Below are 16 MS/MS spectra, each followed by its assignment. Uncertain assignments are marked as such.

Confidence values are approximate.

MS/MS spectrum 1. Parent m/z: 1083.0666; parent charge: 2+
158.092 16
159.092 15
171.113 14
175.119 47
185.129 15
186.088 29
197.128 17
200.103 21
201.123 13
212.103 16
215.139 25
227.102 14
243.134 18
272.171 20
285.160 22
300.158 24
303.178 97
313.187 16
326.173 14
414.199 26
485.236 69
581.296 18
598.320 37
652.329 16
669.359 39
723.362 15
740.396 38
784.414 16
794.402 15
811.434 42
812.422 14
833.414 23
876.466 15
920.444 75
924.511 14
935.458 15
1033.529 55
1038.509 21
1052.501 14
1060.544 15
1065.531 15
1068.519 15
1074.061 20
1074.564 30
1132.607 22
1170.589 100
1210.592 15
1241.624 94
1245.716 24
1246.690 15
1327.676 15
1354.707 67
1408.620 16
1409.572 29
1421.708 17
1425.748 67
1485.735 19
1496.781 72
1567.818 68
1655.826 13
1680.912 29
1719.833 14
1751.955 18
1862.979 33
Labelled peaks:
y1: 175.119
y2: 303.178
y8: 833.414
y9: 920.444
y10: 1033.529
y11: 1170.589
y12: 1241.624
y13: 1354.707
y14: 1425.748
y15: 1496.781
y16: 1567.818
y16^2: 784.414
y17: 1680.912
y18: 1751.955
y18^2: 876.466
b2: 186.088
b3: 285.160
b4: 414.199
b5: 485.236
b6: 598.320
b7: 669.359
b8: 740.396
b9: 811.434
b10: 924.511
b12: 1132.607
b20: 1862.979
a2: 158.092
p-H2O^2: 1074.061
p-NH3^2: 1074.564
int AV: 171.113
int AL: 185.129
int IS: 201.123
int AVE: 300.158
Top candidate: (+57.02)-GAVEALAAALAHISGATSVDQR
Confidence: 0.40
Competing matches: none of these, probability 0.60

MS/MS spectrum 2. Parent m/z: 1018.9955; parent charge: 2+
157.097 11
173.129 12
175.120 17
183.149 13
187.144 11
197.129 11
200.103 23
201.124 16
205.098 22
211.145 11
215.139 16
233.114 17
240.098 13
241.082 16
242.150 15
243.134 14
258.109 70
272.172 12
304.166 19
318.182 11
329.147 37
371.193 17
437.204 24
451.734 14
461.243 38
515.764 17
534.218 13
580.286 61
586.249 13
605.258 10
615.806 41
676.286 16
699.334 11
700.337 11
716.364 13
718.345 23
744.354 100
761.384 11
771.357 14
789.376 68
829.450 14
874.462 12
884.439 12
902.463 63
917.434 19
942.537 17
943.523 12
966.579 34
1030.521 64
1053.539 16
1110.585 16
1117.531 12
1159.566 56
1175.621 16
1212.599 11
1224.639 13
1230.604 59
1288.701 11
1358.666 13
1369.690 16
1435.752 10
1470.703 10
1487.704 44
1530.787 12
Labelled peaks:
y2: 233.114
y4: 437.204
b2: 211.145
b7: 718.345
b8: 789.376
b9: 902.463
b10: 1030.521
b11: 1159.566
b12: 1230.604
b13: 1358.666
b14: 1487.704
b7-H2O: 700.337
b12-H2O: 1212.599
a2: 183.149
a8: 761.384
int DAA: 258.109
int FGV: 304.166
int IFG: 318.182
int QEA: 329.147
int LQE: 371.193
int PGYTD: 534.218
int PGYTDA: 605.258
Top candidate: LPGYTDAALQEAQEIFGVD
Confidence: 0.95
Competing matches: none

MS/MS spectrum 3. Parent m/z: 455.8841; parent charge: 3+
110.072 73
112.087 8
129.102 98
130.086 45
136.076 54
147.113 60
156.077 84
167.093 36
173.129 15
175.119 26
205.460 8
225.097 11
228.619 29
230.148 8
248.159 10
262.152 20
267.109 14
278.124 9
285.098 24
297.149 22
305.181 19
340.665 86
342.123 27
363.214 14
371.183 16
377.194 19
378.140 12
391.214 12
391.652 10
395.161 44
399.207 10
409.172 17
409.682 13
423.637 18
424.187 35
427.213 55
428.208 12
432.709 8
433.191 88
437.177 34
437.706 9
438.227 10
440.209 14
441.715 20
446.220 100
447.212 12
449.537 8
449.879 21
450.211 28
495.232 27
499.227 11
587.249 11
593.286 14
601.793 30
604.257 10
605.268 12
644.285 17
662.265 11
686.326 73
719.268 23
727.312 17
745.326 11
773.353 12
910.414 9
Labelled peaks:
y1: 175.119
y2: 262.152
y3: 399.207
y4: 593.286
y4^2: 297.149
y5^2: 340.665
y8^2: 495.232
y10^2: 601.793
b3: 377.194
b6: 686.326
b7: 773.353
b4-H2O^2: 228.619
p-H2O^3: 449.879
p-NH3^3: 450.211
immonium H: 110.072
immonium R-NH3: 112.087
immonium Y: 136.076
Top candidate: YGRPPDSH(+57.02)HSR
Confidence: 0.45
Competing matches: YGRPPDSHH(+57.02)SR, probability 0.30; none of these, probability 0.25
Positional isomers that this scan does not fully resolve.

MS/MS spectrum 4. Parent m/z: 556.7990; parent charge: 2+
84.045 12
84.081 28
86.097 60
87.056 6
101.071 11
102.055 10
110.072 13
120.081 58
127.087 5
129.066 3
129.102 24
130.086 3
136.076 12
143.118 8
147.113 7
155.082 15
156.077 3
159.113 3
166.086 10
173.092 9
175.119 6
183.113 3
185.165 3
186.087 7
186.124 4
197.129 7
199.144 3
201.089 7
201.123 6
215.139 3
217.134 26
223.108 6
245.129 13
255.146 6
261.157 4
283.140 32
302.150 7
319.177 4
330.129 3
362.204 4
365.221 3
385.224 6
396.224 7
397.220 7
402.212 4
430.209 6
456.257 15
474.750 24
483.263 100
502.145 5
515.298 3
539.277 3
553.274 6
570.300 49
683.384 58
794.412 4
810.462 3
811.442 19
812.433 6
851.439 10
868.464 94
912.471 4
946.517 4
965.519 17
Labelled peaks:
y1: 175.119
y3: 385.224
y4: 456.257
y5: 570.300
y6: 683.384
y7: 811.442
y8: 868.464
y9: 965.519
y9^2: 483.263
b2: 245.129
b3: 302.150
b4: 430.209
y5-NH3: 553.274
y7-NH3: 794.412
y7-H2O^2: 397.220
y8-NH3: 851.439
y9-NH3^2: 474.750
a2: 217.134
a4: 402.212
int PG-CO: 127.087
int PG: 155.082
int GQ: 186.087
int PGQ: 283.140
int PGQL: 396.224
immonium Q-NH3: 84.045
immonium L/I: 86.097
immonium N: 87.056
immonium Q: 101.071
immonium F: 120.081
Top candidate: FPGQLNAD(-18.01)LR
Confidence: 0.85
Competing matches: none of these, probability 0.15

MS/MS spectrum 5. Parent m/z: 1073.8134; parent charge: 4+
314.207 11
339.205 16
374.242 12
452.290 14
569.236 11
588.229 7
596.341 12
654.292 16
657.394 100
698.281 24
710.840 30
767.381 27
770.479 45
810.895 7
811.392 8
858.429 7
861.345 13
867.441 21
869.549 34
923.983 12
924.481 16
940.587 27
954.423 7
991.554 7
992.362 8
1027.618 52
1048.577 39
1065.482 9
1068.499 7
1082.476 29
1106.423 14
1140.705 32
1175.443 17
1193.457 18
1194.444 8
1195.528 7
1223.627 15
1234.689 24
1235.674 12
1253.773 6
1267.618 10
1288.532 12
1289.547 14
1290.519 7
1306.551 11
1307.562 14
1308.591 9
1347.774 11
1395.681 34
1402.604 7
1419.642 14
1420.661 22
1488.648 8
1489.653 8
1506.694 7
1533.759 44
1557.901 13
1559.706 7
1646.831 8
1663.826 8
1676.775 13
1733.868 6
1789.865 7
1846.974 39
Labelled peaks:
y3: 374.242
y6: 657.394
y7: 770.479
y8: 869.549
y9: 940.587
y10: 1027.618
y11: 1140.705
y32^2: 1846.974
b3: 314.207
int LQP: 339.205
int PQLI: 452.290
int PPNMEE: 698.281
Top candidate: SLLPADC(+57.02)QIHLQPQLIPPNMEEYM(+15.99)NSLLSAVLPSVLNK at M+3
Confidence: 0.35
Competing matches: SLLPADC(+57.02)QIHLQPQLIPPNM(+15.99)EEYMNSLLSAVLPSVLNK at M+3, probability 0.35; SLLPADC(+57.02)QIH(+15.99)LQPQLIPPNMEEYMNSLLSAVLPSVLNK at M+3, probability 0.05; none of these, probability 0.25
Positional isomers that this scan does not fully resolve.

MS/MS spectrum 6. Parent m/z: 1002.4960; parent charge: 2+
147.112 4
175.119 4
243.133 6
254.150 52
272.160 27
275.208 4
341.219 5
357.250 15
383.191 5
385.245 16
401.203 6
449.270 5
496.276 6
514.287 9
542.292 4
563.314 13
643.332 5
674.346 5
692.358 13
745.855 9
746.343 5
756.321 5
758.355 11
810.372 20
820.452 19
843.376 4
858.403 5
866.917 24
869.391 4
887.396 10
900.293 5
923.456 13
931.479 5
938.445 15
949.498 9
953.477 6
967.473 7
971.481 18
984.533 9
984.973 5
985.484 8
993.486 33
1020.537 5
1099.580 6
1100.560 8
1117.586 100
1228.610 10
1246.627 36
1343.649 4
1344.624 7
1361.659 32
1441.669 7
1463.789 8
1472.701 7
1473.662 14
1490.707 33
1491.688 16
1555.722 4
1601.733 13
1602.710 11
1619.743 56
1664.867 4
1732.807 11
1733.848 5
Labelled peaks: no assignments
Top candidate: not identified

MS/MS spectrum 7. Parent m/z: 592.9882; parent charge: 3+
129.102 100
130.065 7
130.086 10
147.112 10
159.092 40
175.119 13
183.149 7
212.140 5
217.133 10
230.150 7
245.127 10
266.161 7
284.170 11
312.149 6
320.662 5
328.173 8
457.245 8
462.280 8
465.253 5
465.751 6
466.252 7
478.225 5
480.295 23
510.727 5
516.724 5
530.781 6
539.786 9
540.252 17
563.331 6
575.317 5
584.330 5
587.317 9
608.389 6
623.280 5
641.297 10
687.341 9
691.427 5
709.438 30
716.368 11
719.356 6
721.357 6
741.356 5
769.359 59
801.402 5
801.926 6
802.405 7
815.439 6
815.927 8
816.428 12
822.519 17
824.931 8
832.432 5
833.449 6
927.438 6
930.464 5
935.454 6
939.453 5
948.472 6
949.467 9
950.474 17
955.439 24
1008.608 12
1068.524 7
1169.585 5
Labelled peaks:
y1: 147.112
y2: 284.170
y4: 480.295
y5: 608.389
y6: 709.438
y7: 822.519
y8: 1008.608
b2: 328.173
b4: 540.252
b5: 641.297
b6: 769.359
b7: 955.439
b7^2: 478.225
b8: 1068.524
b9: 1169.585
b13^2: 815.927
y1-H2O: 129.102
y1-NH3: 130.086
y2-H2O: 266.161
y4-H2O: 462.280
y6-H2O: 691.427
b5-H2O^2: 312.149
a7: 927.438
p-NH3^3: 587.317
int TK-H2O: 212.140
int TK: 230.150
int PDTQWI: 741.356
immonium W: 159.092
b13^2 isotope: 816.428
Top candidate: (+57.02)-RNPDTQWITKPVHK
Confidence: 0.65
Competing matches: none of these, probability 0.35

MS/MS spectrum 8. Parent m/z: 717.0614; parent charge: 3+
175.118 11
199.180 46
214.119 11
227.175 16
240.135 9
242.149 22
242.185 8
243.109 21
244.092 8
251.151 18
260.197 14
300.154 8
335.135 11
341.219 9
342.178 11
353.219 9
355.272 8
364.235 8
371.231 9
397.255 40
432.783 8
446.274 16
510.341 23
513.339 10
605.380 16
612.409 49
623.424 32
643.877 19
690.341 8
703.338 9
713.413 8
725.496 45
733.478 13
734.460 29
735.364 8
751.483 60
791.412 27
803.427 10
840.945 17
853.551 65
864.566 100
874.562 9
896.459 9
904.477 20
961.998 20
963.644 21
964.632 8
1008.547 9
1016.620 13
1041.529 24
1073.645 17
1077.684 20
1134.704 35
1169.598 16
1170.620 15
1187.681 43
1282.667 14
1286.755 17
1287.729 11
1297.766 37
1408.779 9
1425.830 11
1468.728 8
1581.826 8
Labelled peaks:
y1: 175.118
y4: 446.274
y6: 690.341
y7: 803.427
y8: 904.477
y9: 1041.529
y10: 1169.598
y11: 1282.667
y12: 1468.728
y13: 1581.826
y13^2: 791.412
y14^2: 840.945
y16^2: 961.998
b2: 227.175
b3: 341.219
y15-NH3^2: 896.459
a2: 199.180
int NQV: 342.178
Top candidate: LINQVLE(+57.02)LQHTLEDLSAR
Confidence: 0.90
Competing matches: none

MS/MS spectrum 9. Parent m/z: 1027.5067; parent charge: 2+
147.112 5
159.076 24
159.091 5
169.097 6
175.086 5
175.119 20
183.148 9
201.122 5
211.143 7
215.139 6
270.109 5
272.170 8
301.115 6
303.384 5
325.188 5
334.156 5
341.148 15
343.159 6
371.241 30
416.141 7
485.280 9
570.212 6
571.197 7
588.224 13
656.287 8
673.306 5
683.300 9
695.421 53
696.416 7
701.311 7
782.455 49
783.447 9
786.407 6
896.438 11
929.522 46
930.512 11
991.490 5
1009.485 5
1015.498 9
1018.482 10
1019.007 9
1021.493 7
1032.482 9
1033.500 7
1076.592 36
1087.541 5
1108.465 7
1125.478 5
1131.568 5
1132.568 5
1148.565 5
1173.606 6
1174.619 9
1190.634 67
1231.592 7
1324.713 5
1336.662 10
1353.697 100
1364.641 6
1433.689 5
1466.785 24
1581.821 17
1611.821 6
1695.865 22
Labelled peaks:
y1: 175.119
y3: 371.241
y4: 485.280
y6: 695.421
y7: 782.455
y8: 929.522
y9: 1076.592
y10: 1190.634
y11: 1353.697
y12: 1466.785
y13: 1581.821
y14: 1695.865
b5: 588.224
b6: 701.311
b9: 1125.478
y10-NH3: 1173.606
y11-NH3: 1336.662
b3-H2O: 341.148
b5-H2O: 570.212
b5-NH3: 571.197
b6-H2O: 683.300
b9-NH3: 1108.465
int PL-CO: 183.148
int PL: 211.143
int E(+57.02)N: 301.115
int PLN: 325.188
int E(+57.02)ND: 416.141
Top candidate: ATE(+57.02)NDIYNFFSPLNPVR
Confidence: 0.70
Competing matches: none of these, probability 0.30

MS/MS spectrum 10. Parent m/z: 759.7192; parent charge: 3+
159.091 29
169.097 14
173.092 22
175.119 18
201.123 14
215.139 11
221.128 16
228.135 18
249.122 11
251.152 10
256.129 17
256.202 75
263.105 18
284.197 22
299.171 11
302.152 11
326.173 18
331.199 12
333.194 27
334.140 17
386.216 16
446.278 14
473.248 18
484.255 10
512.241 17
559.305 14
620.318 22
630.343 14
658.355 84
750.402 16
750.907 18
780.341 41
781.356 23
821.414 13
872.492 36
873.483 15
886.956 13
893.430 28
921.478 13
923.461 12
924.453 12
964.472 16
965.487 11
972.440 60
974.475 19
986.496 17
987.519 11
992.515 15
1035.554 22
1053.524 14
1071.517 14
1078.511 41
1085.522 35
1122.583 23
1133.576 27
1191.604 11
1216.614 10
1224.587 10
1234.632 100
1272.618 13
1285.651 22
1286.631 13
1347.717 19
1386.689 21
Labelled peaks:
y1: 175.119
y3: 386.216
y4: 473.248
y5: 620.318
y6: 780.341
y7: 893.430
y8: 964.472
y9: 1078.511
y10: 1191.604
b2: 251.152
b9: 972.440
b10: 1085.522
y5-NH3^2: 302.152
y17-NH3^2: 923.461
int INA: 299.171
Top candidate: HLYTLDGGDIINALC(+57.02)FSPNR at M+1
Confidence: 0.85
Competing matches: none of these, probability 0.15

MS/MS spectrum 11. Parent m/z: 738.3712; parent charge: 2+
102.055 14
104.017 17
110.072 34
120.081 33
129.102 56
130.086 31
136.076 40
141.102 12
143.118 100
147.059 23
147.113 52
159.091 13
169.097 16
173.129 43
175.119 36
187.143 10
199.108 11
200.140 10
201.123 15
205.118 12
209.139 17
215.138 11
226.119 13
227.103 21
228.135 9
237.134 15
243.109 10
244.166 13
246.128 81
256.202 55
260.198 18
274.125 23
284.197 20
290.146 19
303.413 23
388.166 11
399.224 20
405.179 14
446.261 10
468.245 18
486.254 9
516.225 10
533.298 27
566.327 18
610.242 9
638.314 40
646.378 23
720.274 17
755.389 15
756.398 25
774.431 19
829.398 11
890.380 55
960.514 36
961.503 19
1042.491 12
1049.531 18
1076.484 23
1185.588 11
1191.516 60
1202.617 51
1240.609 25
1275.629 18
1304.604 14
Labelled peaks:
y1: 147.113
y2: 260.198
y4: 446.261
y5: 533.298
y6: 646.378
y7: 774.431
y8: 960.514
y10: 1202.617
b2: 274.125
b3: 388.166
b4: 516.225
y1-H2O: 129.102
y1-NH3: 130.086
y10-NH3: 1185.588
a1: 147.059
a2: 246.128
immonium E: 102.055
immonium W: 159.091
Top candidate: C(+71.04)VNQWQLSGELK
Confidence: 0.70
Competing matches: none of these, probability 0.30

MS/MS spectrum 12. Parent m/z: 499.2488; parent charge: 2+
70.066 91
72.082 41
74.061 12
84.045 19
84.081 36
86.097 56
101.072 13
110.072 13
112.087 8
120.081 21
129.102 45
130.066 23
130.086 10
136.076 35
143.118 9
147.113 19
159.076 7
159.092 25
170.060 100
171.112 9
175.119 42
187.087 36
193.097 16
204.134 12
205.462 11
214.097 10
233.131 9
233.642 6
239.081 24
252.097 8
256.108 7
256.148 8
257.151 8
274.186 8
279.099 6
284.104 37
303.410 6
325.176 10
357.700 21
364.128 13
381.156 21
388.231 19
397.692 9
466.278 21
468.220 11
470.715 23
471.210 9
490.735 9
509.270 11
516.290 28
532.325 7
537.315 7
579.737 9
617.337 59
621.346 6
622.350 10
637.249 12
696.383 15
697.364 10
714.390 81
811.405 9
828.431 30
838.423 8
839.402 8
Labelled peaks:
y1: 175.119
y2: 274.186
y3: 388.231
y4: 516.290
y5: 617.337
y6: 714.390
y6^2: 357.700
y7: 811.405
b2: 284.104
b3: 381.156
y6-H2O: 696.383
y6-NH3: 697.364
y7-NH3^2: 397.692
b3-NH3: 364.128
a2: 256.108
p-NH3^2: 490.735
immonium P: 70.066
immonium V: 72.082
immonium T: 74.061
immonium Q-NH3: 84.045
immonium Q: 101.072
immonium R-NH3: 112.087
immonium W: 159.092
Top candidate: WN(-17.03)PTQNVR
Confidence: 0.70
Competing matches: none of these, probability 0.30

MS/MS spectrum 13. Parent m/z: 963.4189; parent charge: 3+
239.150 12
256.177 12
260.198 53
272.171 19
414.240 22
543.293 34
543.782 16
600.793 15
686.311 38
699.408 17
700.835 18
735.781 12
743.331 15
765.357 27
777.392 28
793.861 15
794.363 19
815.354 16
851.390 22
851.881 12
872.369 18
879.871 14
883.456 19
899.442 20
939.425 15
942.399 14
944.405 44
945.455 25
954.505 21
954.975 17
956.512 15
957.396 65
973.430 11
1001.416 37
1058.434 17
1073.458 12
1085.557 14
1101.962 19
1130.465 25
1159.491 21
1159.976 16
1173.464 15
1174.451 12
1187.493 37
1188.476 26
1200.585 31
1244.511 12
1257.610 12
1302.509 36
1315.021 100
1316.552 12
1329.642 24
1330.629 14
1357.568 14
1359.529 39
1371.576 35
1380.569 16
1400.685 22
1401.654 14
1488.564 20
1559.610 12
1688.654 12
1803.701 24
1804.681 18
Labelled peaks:
y2: 260.198
y6: 699.408
y7^2: 414.240
y8: 956.512
y9: 1085.557
y9^2: 543.293
y10: 1200.585
y10^2: 600.793
y11: 1329.642
y12: 1400.685
y12^2: 700.835
y13^2: 765.357
y15^2: 851.390
y17^2: 944.405
y19^2: 1073.458
y21^2: 1159.491
b2: 256.177
b6: 743.331
b7: 872.369
b8: 1001.416
b9: 1058.434
b10: 1187.493
b11: 1244.511
b12: 1359.529
b13: 1488.564
b14: 1559.610
b15: 1688.654
b16: 1803.701
b20^2: 1173.464
b23^2: 1315.021
b24^2: 1371.576
b2-NH3: 239.150
b13-H2O^2: 735.781
p-H2O^3: 957.396
Top candidate: VRE(+57.02)EGDEEGEGDEAEDEEQRGPELK
Confidence: 0.20
Competing matches: VREE(+57.02)GDEEGEGDEAEDEEQRGPELK, probability 0.20; VREEGDEE(+57.02)GEGDEAEDEEQRGPELK, probability 0.15; VREEGDE(+57.02)EGEGDEAEDEEQRGPELK, probability 0.05; none of these, probability 0.40
Positional isomers that this scan does not fully resolve.

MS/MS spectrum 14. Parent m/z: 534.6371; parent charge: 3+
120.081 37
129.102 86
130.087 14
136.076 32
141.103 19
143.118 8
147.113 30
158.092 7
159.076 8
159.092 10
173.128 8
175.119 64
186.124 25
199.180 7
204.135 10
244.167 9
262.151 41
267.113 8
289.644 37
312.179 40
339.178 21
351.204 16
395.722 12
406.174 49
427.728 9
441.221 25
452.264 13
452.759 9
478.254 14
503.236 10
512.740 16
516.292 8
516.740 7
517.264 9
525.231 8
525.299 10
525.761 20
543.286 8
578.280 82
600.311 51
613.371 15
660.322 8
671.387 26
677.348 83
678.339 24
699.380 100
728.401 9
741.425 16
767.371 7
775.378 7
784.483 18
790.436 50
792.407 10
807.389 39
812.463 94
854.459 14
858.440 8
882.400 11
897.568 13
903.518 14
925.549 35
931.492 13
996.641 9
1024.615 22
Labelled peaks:
y1: 175.119
y2: 312.179
y3: 441.221
y4: 578.280
y4^2: 289.644
y5: 677.348
y5^2: 339.178
y6: 790.436
y6^2: 395.722
y7: 903.518
y7^2: 452.264
b4: 543.286
b5: 600.311
b6: 699.380
b7: 812.463
b8: 925.549
b9: 1024.615
y1-NH3: 158.092
y5-NH3: 660.322
a6: 671.387
int VHEH: 503.236
Top candidate: RTVE(+57.02)GVLIVHEHR
Confidence: 0.60
Competing matches: (+57.02)-RTVEGVLIVHEHR, probability 0.10; none of these, probability 0.30
Positional isomers that this scan does not fully resolve.

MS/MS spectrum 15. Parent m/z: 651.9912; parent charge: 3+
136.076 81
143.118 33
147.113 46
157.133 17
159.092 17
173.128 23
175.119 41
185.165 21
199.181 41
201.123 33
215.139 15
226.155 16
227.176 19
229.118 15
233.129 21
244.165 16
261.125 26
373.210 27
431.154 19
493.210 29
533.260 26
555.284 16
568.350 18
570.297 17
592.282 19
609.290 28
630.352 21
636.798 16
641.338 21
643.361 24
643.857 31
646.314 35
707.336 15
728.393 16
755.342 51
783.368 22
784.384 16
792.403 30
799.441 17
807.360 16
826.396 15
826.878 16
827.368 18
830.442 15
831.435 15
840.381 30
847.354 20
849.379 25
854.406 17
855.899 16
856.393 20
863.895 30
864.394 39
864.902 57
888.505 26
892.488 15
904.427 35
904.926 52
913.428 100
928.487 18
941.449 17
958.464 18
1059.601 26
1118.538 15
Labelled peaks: no assignments
Top candidate: unknown

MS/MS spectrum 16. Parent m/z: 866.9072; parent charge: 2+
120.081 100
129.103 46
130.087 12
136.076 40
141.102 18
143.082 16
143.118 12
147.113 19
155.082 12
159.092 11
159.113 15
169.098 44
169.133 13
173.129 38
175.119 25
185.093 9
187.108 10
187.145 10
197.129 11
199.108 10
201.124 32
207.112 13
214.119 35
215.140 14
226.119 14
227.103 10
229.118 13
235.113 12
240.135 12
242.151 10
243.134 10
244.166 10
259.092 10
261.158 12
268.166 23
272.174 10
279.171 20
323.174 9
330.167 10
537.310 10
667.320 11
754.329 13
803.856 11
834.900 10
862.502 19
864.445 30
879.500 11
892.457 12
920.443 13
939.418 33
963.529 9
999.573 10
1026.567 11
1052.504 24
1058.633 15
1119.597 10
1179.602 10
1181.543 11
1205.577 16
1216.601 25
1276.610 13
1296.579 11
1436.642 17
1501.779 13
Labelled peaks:
y2: 279.171
b2: 187.108
b7: 754.329
b9: 939.418
b10: 1052.504
b11: 1181.543
b12: 1296.579
y2-H2O: 261.158
b2-H2O: 169.098
b14-H2O: 1436.642
a2: 159.113
immonium F: 120.081
Top candidate: SVDDSHLNAIEDASFL
Confidence: 0.90
Competing matches: none

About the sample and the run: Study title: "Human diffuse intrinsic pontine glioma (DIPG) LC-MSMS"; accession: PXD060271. Derived from Homo sapiens. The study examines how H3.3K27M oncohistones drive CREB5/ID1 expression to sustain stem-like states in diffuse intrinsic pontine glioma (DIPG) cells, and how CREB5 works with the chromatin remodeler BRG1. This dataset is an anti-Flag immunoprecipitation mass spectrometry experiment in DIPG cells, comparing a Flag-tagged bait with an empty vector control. Experimental condition: material: cells; extract: anti-Flag immunoprecipitation. Protease: trypsin. Tandem mass spectra were obtained on Q Exactive HF by means of HCD fragmentation.